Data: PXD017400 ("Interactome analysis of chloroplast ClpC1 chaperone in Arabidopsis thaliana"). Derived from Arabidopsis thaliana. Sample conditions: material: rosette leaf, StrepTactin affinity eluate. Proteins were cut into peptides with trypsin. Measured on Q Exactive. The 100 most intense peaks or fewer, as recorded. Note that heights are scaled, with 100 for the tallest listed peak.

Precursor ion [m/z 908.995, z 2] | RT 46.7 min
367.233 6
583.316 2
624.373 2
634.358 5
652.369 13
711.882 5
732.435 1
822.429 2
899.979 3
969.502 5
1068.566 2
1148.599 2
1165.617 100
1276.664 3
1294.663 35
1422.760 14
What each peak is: 822.429 y6, 969.502 y7, 1068.566 y8, 1165.617 y9, 583.316 y9(2+), 1294.663 y10, 1422.760 y11, 711.882 y11(2+), 652.369 b6, 1148.599 y9-NH3, 1276.664 y10-H2O, 634.358 b6-H2O, 624.373 a6
Plausible peptides:
- (pyro)-QGLIKEPVFSFWLNR (0.90)
Calculated monoisotopic mass: 1815.9672 Da
Explained intensity: 95%
Order not shown by the fragments: Q1-I4, S10-R15